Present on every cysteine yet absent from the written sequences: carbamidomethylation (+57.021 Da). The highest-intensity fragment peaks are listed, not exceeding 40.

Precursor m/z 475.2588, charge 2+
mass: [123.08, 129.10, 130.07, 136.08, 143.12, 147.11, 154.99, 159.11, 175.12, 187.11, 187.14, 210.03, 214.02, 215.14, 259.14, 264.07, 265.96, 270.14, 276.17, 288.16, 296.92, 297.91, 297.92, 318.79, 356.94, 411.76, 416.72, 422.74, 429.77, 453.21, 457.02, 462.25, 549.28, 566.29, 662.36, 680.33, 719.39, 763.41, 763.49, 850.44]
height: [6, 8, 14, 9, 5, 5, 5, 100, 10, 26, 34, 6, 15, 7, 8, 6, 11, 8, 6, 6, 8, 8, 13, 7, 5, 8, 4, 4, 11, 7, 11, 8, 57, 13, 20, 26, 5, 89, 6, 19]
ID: SVTISWTR
P(correct): 0.99
Modifications: none | Theoretical neutral mass: 948.5029 Da | Precursor mass error: +0.2 ppm | Bonds covered: 6 of 7 | Cleavage: one end was not made by the enzyme
Peaks accounted for: a2 (159.11) | y1 (175.12) | b2 (187.11) | int TI-CO (187.14) | int TI (215.14) | y2-NH3 (259.14) | b3-H2O (270.14) | y2 (276.17) | b3 (288.16) | y7-H2O++ (422.74) | y3 (462.25) | y4 (549.28) | y5 (662.36) | y6 (763.41)

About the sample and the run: Source species: Homo sapiens. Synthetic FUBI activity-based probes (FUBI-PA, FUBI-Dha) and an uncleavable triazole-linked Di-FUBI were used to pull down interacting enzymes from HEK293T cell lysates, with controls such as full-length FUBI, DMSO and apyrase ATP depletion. The enzyme used for digestion was trypsin. Instrument | Orbitrap Exploris 480. Charge deconvolution was applied to those fragments whose charge was readable.